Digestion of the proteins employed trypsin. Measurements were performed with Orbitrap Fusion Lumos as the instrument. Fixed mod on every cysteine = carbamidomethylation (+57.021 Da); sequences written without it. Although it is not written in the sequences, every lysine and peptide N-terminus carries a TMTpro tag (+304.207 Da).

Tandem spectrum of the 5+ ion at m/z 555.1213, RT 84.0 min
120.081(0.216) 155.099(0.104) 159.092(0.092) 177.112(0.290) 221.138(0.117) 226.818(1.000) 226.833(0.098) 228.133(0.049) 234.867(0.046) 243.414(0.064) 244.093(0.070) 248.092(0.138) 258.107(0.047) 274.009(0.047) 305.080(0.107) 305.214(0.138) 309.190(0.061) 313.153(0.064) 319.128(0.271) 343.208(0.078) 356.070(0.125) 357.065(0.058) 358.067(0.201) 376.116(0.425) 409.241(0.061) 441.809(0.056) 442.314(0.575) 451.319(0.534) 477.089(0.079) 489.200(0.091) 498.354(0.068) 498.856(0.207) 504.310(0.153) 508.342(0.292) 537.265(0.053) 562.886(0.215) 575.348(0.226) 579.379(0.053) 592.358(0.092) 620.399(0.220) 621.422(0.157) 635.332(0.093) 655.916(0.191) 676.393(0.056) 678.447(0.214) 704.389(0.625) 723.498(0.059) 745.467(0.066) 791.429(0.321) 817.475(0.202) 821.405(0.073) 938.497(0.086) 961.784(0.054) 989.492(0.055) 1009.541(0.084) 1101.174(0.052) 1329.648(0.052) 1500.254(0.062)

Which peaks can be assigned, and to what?
- y1, 451.319
- y2++, 442.314
- y3++, 498.856
- y4++, 562.886
- y5++, 620.399
- y6++, 655.916
- b3, 504.310
- b4, 575.348
- b5, 704.389
- b6, 817.475
- a5, 676.393
- GAE internal, 258.107
- MED internal, 376.116
- MEDL internal, 489.200
- intact tag, 305.214

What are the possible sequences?
AAGAELVGMEDLADQIKK, firm, 99%